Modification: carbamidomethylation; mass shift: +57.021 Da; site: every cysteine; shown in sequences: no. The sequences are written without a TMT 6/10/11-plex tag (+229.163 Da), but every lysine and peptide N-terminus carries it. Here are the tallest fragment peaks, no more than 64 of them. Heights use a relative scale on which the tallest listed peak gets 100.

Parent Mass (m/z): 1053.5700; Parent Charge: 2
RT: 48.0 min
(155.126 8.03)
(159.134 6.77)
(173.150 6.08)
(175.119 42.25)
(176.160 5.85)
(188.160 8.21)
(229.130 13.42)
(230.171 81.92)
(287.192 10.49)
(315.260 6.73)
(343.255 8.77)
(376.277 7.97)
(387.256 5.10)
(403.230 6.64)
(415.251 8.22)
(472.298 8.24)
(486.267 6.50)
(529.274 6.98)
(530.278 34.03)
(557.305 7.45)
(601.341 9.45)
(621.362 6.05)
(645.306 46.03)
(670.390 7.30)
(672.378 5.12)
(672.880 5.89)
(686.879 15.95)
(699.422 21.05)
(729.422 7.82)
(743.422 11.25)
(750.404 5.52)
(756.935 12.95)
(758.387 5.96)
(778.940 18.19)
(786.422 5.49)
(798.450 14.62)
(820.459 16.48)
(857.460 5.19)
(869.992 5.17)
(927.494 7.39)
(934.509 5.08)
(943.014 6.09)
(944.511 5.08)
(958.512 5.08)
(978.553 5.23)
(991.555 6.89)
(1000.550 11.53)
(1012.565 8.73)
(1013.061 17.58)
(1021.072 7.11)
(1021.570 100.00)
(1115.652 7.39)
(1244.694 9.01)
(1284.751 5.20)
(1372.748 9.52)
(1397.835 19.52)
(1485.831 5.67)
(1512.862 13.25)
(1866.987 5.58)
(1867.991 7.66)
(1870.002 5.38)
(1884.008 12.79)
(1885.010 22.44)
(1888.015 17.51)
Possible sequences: {"GQDDLKEQLAM[+15.9949]VER": 0.99}
Modifications: oxidation on M11
Molecular formula: C83[13C]8H154N22[15N]2O30S
Explained intensity: 59%
Backbone bonds with an ion: 12 of 13
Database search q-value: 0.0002
Protein: Myosin-4 (Myh4, Q5SX39)
Position in protein: 1667-1680
Precursor neutral mass: 2105.125 Da
Order not shown by the fragments: V12-E13
Peak annotations:
  175.119 y(1)
  230.171 intact tag
  287.192 b(1)
  387.256 a(2)
  403.230 y(3)
  415.251 b(2)
  486.267 y(4)-CH4SO
  530.278 b(3)
  557.305 y(5)-CH4SO
  645.306 b(4)
  670.390 y(6)-CH4SO
  686.879 b(8)++
  743.422 b(9)++
  758.387 b(5)
  778.940 b(10)++
  798.450 y(7)-CH4SO
  927.494 y(8)-CH4SO
  1021.570 prec-CH4SO++
  1115.652 b(6)
  1244.694 b(7)
  1284.751 y(9)-CH4SO
  1372.748 b(8)
  1397.835 y(10)-CH4SO
  1485.831 b(9)
  1512.862 y(11)-CH4SO
Probable co-eluting peptide: LEEAGGATSAQIEMNK, charge 2, m/z 1054.06; its peaks: y(1) 376.277, b(2) 472.298, b(3) 601.341, y(3) 621.362, b(4) 672.378, y(4) 750.404, b(6) 786.422, b(7) 857.460, b(8) 958.512

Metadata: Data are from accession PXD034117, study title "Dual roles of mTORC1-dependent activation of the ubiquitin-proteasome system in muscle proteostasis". The biological source of the sample is Mus musculus. Conditions of this sample: material: skeletal muscle. The digest was prepared with trypsin. Note that the instrument was Q Exactive HF.